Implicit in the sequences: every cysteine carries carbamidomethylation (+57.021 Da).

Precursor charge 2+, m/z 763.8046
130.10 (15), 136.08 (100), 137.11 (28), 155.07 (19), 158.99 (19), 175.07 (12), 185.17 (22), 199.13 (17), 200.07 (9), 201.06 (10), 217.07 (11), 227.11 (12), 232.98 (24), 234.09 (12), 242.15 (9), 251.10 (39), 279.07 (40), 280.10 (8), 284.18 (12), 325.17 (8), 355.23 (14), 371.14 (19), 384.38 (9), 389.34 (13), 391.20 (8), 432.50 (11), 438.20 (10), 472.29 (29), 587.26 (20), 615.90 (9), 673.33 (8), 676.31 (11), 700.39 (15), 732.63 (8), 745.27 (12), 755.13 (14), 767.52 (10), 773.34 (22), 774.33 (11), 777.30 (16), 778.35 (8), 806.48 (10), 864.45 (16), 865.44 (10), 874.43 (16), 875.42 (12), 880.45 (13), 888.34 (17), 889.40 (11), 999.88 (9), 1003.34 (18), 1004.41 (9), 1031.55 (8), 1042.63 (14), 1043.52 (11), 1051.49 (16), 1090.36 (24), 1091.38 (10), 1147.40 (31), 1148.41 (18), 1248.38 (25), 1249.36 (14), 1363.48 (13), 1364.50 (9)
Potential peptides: {"YDTGSDDWDTSEK(+8.01)": "almost certain"}
Mods: a heavy SILAC label on K13
Elemental formula: C57[13C]6H87N13[15N]2O29
Calculated monoisotopic mass: 1525.5936 Da
Protein: Type II inositol 1,4,5-trisphosphate 5-phosphatase (INPP5B, P32019)
Position in protein: 584-596
Protein's organism: Homo sapiens
Neutral mass: 1525.595 Da
Residues the ladder does not order: none
Fragment matches: 155.07: y(1) | 284.18: y(2) | 371.14: y(3) | 472.29: y(4) | 587.26: y(5) | 773.34: y(6) | 888.34: y(7) | 1003.34: y(8) | 1090.36: y(9) | 1147.40: y(10) | 1248.38: y(11) | 1363.48: y(12) | 279.07: b(2) | 251.10: a(2) | 158.99: imm W | 774.33: y(6) isotope | 889.40: y(7) isotope | 1004.41: y(8) isotope | 1091.38: y(9) isotope | 1148.41: y(10) isotope | 1249.36: y(11) isotope | 1364.50: y(12) isotope

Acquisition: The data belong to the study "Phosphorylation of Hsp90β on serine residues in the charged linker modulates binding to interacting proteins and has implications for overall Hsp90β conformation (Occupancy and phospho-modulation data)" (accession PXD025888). Species sampled: Homo sapiens. Data were collected on Orbitrap Fusion. Low-resolution MS/MS; allow 0.5 m/z on fragment masses.